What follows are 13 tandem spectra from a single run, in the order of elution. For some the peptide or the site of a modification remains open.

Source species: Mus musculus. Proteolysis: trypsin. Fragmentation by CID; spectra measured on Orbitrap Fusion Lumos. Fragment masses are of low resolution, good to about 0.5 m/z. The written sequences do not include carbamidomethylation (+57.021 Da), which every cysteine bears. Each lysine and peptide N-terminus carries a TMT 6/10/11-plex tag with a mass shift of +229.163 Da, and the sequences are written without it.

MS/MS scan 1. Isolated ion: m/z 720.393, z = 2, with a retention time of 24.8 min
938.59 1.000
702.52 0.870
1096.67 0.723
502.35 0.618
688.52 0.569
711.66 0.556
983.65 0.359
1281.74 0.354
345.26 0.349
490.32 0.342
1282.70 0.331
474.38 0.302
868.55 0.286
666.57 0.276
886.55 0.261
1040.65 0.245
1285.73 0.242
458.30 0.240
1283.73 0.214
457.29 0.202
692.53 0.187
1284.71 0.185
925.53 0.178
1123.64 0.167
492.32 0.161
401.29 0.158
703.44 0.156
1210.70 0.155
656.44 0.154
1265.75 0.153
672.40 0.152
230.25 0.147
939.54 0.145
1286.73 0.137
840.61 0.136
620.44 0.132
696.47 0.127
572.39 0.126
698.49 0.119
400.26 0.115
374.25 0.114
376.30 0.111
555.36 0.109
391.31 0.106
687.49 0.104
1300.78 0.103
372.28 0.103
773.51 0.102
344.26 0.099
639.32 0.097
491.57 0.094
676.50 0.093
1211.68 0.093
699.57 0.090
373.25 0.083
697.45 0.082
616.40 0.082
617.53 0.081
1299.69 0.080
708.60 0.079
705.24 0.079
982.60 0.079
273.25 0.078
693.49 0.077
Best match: SGQP(ox)GPVGP(ox)AGVR (tentative, 50%); else SGQPGP(ox)VGP(ox)AGVR (doubtful, 10%)
These differ only in where the modification sits.
What each peak is under the best match: b2 = 374.25 | a3 = 474.38 | b3 = 502.35 | y6-17 = 555.36 | y6 = 572.39 | b5 = 672.40 | precursor-18(2+) = 711.66 | b7 = 868.55 | b8 = 925.53 | y10 = 938.59 | y10 13C = 939.54 | y12 = 1123.64 | b12 = 1265.75

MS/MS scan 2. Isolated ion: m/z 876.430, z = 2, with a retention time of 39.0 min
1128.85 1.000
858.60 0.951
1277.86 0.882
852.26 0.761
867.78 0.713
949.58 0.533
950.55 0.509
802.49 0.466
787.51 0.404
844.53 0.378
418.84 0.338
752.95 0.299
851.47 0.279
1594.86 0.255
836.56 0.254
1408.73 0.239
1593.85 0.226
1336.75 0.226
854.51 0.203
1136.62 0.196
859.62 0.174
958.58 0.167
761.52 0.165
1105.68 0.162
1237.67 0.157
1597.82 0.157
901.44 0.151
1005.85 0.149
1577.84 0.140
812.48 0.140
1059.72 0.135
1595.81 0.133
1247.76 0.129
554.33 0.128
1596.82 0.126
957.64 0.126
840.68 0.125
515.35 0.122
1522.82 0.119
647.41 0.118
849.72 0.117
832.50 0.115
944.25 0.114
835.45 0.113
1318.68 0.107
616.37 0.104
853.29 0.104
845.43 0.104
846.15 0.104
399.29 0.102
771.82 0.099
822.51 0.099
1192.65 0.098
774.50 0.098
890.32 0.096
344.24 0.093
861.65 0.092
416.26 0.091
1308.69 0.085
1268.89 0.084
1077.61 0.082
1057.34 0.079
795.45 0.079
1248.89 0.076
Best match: NGNTGEVGFSGSP(ox)GAR (leaning, 70%)
What each peak is: b1 = 344.24 | y4-17 = 399.29 | y4 = 416.26 | b3 = 515.35 | b4 = 616.37 | y7 = 647.41 | a6 = 774.50 | b6 = 802.49 | y9 = 851.47 | precursor-18(2+) = 867.78 | b7 = 901.44 | y10 = 950.55 | b8 = 958.58 | a9 = 1077.61 | b9 = 1105.68 | y12 = 1136.62 | b10 = 1192.65 | y13 = 1237.67 | a12 = 1308.69 | b12-18 = 1318.68 | b12 = 1336.75 | y15 = 1408.73 | b15 = 1577.84

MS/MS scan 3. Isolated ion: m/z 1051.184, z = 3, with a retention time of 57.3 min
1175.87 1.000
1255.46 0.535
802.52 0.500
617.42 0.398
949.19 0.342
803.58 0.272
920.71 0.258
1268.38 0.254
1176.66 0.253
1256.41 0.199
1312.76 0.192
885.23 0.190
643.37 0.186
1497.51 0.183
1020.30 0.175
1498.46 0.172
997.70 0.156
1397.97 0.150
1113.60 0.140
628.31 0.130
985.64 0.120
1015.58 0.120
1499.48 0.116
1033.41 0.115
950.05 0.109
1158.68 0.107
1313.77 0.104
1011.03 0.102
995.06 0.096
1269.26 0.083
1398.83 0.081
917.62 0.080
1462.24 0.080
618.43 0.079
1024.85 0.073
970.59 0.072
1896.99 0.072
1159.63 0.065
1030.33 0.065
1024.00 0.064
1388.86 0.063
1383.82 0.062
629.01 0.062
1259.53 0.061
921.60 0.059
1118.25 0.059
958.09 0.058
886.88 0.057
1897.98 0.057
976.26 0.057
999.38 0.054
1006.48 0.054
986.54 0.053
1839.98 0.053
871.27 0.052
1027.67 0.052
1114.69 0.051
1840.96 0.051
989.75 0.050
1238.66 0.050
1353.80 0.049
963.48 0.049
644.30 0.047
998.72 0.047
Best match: GAP(ox)GDRGEAGP(ox)P(ox)GPAGFAGPP(ox)GADGQP(ox)GAK (doubtful, 25%); else GAP(ox)GDRGEAGPP(ox)GP(ox)AGFAGPP(ox)GADGQP(ox)GAK (doubtful, 10%)
These differ only in where the modification sits.
What each peak is under the best match: y4 = 617.42 | y4 13C = 618.43 | y11(2+) = 628.31 | b5 = 643.37 | b5 13C = 644.30 | y6 = 802.52 | y6 13C = 803.58 | b17(2+) = 885.23 | y7 = 917.62 | b18(2+) = 920.71 | b19(2+) = 949.19 | y19(2+) = 963.48 | y8-18 = 970.59 | b8 = 985.64 | b8 13C = 986.54 | b20(2+) = 997.70 | y20-18(2+) = 1011.03 | y20(2+) = 1020.30 | y9-18 = 1027.67 | b10 = 1113.60 | b10 13C = 1114.69 | b23(2+) = 1118.25 | y10 = 1158.68 | y10 13C = 1159.63 | b24(2+) = 1175.87 | y11-17 = 1238.66 | y25(2+) = 1255.46 | b26(2+) = 1268.38 | y12 = 1312.76 | y12 13C = 1313.77 | y13 = 1383.82 | y28(2+) = 1397.97 | b18 = 1839.98 | b18 13C = 1840.96 | b19 = 1896.99 | b19 13C = 1897.98

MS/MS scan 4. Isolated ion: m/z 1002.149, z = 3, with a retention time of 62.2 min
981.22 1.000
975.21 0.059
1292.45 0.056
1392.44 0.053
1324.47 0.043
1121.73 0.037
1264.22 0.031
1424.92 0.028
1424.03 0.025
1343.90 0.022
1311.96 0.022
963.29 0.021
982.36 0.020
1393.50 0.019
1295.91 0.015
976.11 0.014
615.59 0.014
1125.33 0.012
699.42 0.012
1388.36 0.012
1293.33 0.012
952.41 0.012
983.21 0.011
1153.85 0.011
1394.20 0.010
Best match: unidentified

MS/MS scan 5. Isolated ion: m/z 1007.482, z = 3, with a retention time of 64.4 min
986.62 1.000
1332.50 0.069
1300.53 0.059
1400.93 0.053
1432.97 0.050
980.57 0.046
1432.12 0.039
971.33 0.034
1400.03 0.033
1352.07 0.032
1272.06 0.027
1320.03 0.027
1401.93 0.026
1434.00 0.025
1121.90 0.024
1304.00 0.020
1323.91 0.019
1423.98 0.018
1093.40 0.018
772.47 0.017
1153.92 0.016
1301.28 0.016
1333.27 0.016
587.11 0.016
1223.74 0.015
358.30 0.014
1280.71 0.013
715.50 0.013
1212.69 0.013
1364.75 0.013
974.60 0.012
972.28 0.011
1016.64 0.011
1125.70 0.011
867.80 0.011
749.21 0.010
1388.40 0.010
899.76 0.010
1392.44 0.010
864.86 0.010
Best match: unassigned

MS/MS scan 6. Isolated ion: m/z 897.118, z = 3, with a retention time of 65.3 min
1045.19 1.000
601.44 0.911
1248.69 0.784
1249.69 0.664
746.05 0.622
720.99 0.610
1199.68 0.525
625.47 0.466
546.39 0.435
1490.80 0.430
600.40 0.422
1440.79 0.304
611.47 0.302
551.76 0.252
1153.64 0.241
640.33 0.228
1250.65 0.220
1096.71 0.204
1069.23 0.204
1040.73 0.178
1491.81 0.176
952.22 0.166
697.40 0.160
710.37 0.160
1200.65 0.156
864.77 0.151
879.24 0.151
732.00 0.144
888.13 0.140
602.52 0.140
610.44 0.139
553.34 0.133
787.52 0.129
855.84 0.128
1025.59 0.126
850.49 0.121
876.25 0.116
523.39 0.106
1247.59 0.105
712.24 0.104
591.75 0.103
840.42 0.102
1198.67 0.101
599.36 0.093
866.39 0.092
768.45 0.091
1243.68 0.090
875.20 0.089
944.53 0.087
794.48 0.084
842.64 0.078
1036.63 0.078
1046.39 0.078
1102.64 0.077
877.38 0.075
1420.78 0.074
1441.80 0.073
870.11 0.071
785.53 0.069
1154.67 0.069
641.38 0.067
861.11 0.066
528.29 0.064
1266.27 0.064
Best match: no reliable match

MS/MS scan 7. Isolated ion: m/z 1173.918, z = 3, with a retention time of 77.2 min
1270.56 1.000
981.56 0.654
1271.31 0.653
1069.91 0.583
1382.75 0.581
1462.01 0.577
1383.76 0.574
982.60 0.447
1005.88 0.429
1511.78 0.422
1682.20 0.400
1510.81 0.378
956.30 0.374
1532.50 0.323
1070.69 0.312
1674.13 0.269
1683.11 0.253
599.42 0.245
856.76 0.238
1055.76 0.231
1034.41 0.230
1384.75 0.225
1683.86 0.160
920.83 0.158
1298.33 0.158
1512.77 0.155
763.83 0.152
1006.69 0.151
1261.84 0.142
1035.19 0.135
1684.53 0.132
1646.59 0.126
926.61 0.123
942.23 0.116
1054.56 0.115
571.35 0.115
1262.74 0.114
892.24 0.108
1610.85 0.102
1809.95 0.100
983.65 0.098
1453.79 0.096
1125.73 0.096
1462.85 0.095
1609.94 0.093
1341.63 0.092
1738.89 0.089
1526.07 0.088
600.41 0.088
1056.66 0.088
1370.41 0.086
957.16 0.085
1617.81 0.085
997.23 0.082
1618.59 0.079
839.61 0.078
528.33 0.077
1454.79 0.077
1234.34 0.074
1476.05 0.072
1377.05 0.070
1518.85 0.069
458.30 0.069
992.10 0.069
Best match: GPSGAP(ox)GP(ox)DGNKGEAGAVGAP(ox)GSAGASGPGGLPGER (tentative, 45%); else GPSGAP(ox)GP(ox)DGNKGEAGAVGAPGSAGASGP(ox)GGLPGER (doubtful, 5%)
These differ only in where the modification sits.
What each peak is under the best match: y4 = 458.30 | b4 = 528.33 | y5 = 571.35 | b5 = 599.42 | b5 13C = 600.41 | b12(2+) = 763.83 | y9 = 839.61 | b14(2+) = 856.76 | b15(2+) = 892.24 | b16(2+) = 920.83 | y10 = 926.61 | b17(2+) = 956.30 | b18(2+) = 1005.88 | b19(2+) = 1034.41 | y12 or b10 = 1054.56 | b20(2+) = 1069.91 | y13 = 1125.73 | b27(2+) = 1341.63 | y16 = 1382.75 | y16 13C = 1383.76 | y17 = 1453.79 | y17 13C = 1454.79 | y18 = 1510.81 | y18 13C = 1511.78 | y19 = 1609.94 | y19 13C = 1610.85

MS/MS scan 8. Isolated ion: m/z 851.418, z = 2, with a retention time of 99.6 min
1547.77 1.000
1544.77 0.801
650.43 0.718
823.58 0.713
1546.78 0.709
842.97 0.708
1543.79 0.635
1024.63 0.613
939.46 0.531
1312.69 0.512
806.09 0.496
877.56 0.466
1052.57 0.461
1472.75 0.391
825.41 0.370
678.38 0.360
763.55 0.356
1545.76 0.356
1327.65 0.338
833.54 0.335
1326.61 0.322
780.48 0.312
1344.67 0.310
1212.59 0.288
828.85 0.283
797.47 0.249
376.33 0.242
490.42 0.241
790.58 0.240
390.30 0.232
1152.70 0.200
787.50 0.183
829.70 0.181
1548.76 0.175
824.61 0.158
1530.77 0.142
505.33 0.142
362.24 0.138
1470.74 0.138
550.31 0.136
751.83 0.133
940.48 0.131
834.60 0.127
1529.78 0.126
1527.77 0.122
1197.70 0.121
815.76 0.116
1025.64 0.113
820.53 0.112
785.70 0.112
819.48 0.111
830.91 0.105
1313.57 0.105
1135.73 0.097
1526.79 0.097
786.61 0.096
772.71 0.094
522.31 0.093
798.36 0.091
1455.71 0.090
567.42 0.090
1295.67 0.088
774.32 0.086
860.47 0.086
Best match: CCQFNLCNK (fairly confident, 90%)
Modified residues: only the fixed ones
Calculated monoisotopic mass: 1700.8202 Da
Matched intensity: 40%
What each peak is: a1 = 362.24 | y1 = 376.33 | b1 = 390.30 | y2 = 490.42 | a2 = 522.31 | b2 = 550.31 | y3 = 650.43 | b3 = 678.38 | y4 = 763.55 | a4 = 797.47 | b4 = 825.41 | y5 = 877.56 | b5 = 939.46 | b5 13C = 940.48 | y6 = 1024.63 | y6 13C = 1025.64 | b6 = 1052.57 | y7-17 = 1135.73 | y7 = 1152.70 | b7 = 1212.59 | y8-17 = 1295.67 | y8 = 1312.69 | y8 13C = 1313.57 | b8 = 1326.61

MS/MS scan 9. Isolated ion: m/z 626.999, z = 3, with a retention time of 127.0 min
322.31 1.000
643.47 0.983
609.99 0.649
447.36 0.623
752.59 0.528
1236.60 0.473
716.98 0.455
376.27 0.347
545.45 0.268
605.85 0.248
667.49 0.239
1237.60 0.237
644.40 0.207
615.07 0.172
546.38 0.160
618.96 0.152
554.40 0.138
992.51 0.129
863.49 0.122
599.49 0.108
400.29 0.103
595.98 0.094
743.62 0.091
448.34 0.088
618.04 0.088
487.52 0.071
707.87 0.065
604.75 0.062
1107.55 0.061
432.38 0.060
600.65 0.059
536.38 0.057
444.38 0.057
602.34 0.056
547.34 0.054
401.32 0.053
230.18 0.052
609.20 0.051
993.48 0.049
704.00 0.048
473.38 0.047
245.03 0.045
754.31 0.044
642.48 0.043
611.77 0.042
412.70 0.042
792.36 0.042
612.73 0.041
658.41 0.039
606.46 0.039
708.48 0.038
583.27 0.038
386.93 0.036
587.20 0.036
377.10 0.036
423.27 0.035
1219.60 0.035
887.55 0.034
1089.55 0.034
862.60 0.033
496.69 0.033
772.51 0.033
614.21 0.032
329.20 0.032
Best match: GLSDW(kyn)AEDEPVAK (fairly confident, 90%)
Modified residues: oxidation to kynurenine on W5
Calculated monoisotopic mass: 1877.9777 Da
Matched intensity: 81%
Source protein: Aldehyde dehydrogenase, dimeric NADP-preferring (Aldh3a1, P47739)
Organism: Mus musculus
What each peak is: y4(2+) = 322.31 | y1 = 376.27 | y1 13C = 377.10 | y5(2+) = 386.93 | b2 = 400.29 | b6-18(2+) = 423.27 | b6(2+) = 432.38 | y6(2+) = 444.38 | y2 = 447.36 | y2 13C = 448.34 | b8-18(2+) = 545.45 | y3 = 546.38 | y3 13C = 547.34 | b8(2+) = 554.40 | b4 = 602.34 | b9-18(2+) = 609.99 | b9(2+) = 618.96 | y4 = 643.47 | y4 13C = 644.40 | b10-18(2+) = 658.41 | b10(2+) = 667.49 | b11-18(2+) = 707.87 | b11(2+) = 716.98 | b12-18(2+) = 743.62 | b12(2+) = 752.59 | y5 = 772.51 | b5 = 792.36 | b6 = 863.49 | y6 = 887.55 | b7 = 992.51 | b7 13C = 993.48 | b8-18 = 1089.55 | b8 = 1107.55 | b9 = 1236.60 | b9 13C = 1237.60

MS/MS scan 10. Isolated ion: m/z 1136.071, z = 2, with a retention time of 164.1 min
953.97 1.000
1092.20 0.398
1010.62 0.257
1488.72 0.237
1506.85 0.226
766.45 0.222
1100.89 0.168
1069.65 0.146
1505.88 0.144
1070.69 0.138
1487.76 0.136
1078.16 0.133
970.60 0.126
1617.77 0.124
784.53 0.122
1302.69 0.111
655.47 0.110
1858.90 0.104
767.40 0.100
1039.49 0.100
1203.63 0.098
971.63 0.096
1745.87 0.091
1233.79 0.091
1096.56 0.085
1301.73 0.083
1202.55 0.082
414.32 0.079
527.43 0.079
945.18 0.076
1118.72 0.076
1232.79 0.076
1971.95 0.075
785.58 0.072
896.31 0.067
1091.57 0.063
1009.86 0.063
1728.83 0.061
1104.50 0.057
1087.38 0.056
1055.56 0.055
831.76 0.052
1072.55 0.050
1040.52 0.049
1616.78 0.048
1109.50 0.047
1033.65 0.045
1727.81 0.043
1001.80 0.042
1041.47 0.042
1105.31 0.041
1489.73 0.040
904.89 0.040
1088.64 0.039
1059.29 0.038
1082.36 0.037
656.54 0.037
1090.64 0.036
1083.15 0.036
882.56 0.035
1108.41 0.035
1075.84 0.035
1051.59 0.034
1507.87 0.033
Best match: ALLQEGEVYSADREDLYA (confident, 99%)
Modified residues: only the fixed ones
Calculated monoisotopic mass: 2270.1269 Da
Matched intensity: 52%
Source protein: Pre-mRNA-processing-splicing factor 8 (Prpf8, Q99PV0)
Organism: Mus musculus
Termini: one end was not made by the enzyme
What each peak is: b2 = 414.32 | b3 = 527.43 | b4 = 655.47 | b4 13C = 656.54 | y6 = 766.45 | y6 13C = 767.40 | b5 = 784.53 | b5 13C = 785.58 | b15(2+) = 953.97 | b7 = 970.60 | b7 13C = 971.63 | y9 = 1039.49 | y9 13C = 1040.52 | b8-18 = 1051.59 | b8 = 1069.65 | b17(2+) = 1091.57 | y10 = 1202.55 | b9 = 1232.79 | y11 or b10-18 = 1301.73 | b10-17 = 1302.69 | y13 = 1487.76 | b12-17 = 1488.72 | b12-17 13C = 1489.73 | b12 = 1505.88 | y14 = 1616.78 | y15-17 = 1727.81

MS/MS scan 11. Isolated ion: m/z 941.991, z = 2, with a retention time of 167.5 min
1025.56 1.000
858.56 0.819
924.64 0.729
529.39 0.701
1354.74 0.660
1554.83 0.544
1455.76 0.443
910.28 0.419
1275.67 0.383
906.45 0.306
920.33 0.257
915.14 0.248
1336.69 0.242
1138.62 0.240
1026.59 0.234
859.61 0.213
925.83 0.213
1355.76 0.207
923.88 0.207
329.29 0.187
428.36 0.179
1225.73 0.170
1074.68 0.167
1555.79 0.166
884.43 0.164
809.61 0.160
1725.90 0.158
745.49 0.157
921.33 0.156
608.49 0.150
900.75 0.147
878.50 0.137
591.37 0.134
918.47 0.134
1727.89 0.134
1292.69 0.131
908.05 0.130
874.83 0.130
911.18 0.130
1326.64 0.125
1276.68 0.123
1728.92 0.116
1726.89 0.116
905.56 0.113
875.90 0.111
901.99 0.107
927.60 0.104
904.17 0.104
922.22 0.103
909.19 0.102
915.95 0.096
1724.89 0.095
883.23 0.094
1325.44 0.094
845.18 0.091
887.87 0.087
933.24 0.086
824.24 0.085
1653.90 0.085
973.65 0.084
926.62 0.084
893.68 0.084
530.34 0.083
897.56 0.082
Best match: VVYW(diox)TDISEPSIGR (fairly confident, 90%)
Modified residues: dioxidation on W4
Calculated monoisotopic mass: 1881.9675 Da
Matched intensity: 55%
Source protein: Nidogen-1 (Nid1, P10493)
Organism: Mus musculus
What each peak is: b1 = 329.29 | b2 = 428.36 | y5 = 529.39 | y5 13C = 530.34 | b3 = 591.37 | y7 = 745.49 | b4 = 809.61 | y8 = 858.56 | y8 13C = 859.61 | precursor-18(2+) = 933.24 | y9 = 973.65 | b6 = 1025.56 | b6 13C = 1026.59 | y10 = 1074.68 | b7 = 1138.62 | b8 = 1225.73 | y11-17 = 1275.67 | y11-17 13C = 1276.68 | y11 = 1292.69 | b9-18 = 1336.69 | b9 = 1354.74 | b9 13C = 1355.76 | y12 = 1455.76 | y13 = 1554.83 | y13 13C = 1555.79

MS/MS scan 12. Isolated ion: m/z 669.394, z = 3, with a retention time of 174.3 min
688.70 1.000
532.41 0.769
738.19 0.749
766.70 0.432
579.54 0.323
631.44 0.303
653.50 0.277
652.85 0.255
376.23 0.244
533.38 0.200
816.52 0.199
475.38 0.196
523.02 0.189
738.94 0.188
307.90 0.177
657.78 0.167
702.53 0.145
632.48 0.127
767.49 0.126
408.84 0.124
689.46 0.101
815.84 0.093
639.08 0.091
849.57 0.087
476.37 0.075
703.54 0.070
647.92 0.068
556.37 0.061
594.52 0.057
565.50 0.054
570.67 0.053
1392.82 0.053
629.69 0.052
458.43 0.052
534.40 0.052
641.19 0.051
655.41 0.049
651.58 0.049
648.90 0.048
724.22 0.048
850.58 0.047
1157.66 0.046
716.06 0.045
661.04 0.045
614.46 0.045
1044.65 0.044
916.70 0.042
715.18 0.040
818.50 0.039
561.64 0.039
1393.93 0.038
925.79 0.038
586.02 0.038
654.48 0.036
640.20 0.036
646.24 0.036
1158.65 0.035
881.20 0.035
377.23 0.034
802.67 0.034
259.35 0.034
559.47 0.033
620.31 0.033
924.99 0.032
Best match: LRN(deam)SDVEIFAVGVK (fairly confident, 95%)
Modified residues: deamidation on N3
Calculated monoisotopic mass: 2005.1614 Da
Matched intensity: 76%
Source protein: Collagen alpha-1(XII) chain (Col12a1, Q60847)
Organism: Mus musculus
What each peak is: b3(2+) = 307.90 | y1 = 376.23 | y1 13C = 377.23 | b5(2+) = 408.84 | y2 = 475.38 | y2 13C = 476.37 | b7(2+) = 523.02 | y3 = 532.41 | y3 13C = 533.38 | b8(2+) = 579.54 | y4 = 631.44 | y4 13C = 632.48 | b9(2+) = 652.85 | y10(2+) = 653.50 | b10(2+) = 688.70 | y5 = 702.53 | y5 13C = 703.54 | b11(2+) = 738.19 | b12(2+) = 766.70 | b13(2+) = 815.84 | b5 = 816.52 | y6 = 849.57 | y6 13C = 850.58 | b7 = 1044.65 | b8 = 1157.66 | b8 13C = 1158.65 | y11 = 1392.82 | y11 13C = 1393.93

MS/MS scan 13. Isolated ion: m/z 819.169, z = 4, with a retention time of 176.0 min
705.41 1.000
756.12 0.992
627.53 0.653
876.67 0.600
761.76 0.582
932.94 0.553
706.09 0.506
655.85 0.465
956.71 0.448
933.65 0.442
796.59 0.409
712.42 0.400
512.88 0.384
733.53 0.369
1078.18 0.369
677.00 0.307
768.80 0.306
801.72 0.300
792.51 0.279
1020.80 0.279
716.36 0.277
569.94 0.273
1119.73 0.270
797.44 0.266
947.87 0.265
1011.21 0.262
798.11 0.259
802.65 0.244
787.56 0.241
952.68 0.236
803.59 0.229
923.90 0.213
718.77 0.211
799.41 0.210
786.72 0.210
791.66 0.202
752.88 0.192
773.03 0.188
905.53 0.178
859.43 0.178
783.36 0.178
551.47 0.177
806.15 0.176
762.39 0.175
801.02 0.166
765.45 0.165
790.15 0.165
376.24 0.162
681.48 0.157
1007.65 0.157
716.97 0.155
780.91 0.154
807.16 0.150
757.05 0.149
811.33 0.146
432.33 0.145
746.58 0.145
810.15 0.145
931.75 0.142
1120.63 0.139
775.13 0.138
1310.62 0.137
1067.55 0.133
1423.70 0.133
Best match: TTPTGW(diox)TLDQCIQTGVDNPGHPFIK (leaning, 80%)
What each peak is: y1 = 376.24 | b2 = 432.33 | y7(2+) = 512.88 | y8(2+) = 569.94 | y9(2+) = 627.53 | y10(2+) = 677.00 | y11(2+) = 705.41 | y4-17 = 716.36 | y4 = 733.53 | y12(2+) = 756.12 | y14(2+) = 876.67 | b6 = 905.53 | b14-18(2+) = 923.90 | b14(2+) = 932.94 | b15-18(2+) = 952.68 | y15(2+) = 956.71 | y7-17 = 1007.65 | b16(2+) = 1011.21 | y16(2+) = 1020.80 | y17(2+) = 1078.18 | b8 = 1119.73 | b8 13C = 1120.63 | b22-18(2+) = 1310.62